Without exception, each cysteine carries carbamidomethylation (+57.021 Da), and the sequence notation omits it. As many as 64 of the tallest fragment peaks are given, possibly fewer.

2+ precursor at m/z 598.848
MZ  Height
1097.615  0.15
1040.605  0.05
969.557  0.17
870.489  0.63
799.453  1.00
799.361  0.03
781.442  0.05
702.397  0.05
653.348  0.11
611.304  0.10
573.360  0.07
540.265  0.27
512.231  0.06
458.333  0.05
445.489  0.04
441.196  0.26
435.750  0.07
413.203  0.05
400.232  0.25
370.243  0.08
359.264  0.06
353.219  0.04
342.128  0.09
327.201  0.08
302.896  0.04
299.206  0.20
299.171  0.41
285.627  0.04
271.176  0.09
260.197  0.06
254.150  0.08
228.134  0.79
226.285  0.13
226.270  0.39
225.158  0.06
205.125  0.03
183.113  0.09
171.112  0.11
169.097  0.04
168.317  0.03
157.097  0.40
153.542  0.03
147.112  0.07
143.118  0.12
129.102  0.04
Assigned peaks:
799.453 → y7
228.134 → b3
870.489 → y8
299.171 → internal GAVA
157.097 → b2
540.265 → internal PEDVV
441.196 → internal PEDV
400.232 → y7++
299.206 → a4
969.557 → y9
1097.615 → y11
143.118 → internal AV-CO
171.112 → internal AV
653.348 → internal PEDVVI
342.128 → internal PED
327.201 → b4
147.112 → y1
573.360 → y5
435.750 → y8++
260.197 → y2
359.264 → y3
1040.605 → y10
702.397 → y6
781.442 → y7-H2O
458.333 → y4
169.097 → internal AP
129.102 → a2
Rank 1: VGAVAPEDVVIK
Certainty: 0.99
Molecular formula: C54H93N13O17 | Theoretical neutral mass: 1195.6812 Da | Matched intensity: 80% | Bond coverage: 11 of 11 | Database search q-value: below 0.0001 | Organism: Chlamydomonas reinhardtii | Neutral mass: 1195.681 Da | Stretches of unproven order: none

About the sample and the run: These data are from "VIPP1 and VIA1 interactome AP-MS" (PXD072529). Species listed for the study: Synechocystis sp. PCC 6803 and Chlamydomonas reinhardtii. Sample details: extract: co-immunoprecipitation eluate, in-gel trypsin digest. The digest was prepared with trypsin. Precursor fragmentation: HCD.